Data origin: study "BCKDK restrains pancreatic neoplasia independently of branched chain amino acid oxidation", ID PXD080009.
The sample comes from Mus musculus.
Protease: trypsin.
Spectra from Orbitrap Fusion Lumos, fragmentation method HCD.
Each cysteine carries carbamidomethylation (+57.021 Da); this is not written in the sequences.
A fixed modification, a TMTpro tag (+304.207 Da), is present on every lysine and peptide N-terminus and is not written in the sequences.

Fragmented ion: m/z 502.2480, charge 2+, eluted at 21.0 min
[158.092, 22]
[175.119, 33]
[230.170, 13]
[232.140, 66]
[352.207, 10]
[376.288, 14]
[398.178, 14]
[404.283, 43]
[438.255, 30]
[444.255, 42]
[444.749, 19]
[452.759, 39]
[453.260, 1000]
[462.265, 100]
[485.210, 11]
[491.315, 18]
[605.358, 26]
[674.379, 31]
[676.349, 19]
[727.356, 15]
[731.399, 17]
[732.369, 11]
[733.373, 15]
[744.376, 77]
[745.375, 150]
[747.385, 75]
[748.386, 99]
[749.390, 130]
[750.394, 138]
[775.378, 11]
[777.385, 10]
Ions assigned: y1 +R 175.119 | y2 +G 232.140 | b1 +V 404.283 | b2 +S 491.315 | b4 +GG 605.358 | y1-NH3 158.092 | b5-H3PO4 674.379 | b6-H3PO4 731.399 | a1 376.288 | p-H3PO4^2+ 453.260
Hits:
#1 VSGGS[Phospho]GR	0.80
Precursor neutral mass: 1002.481 Da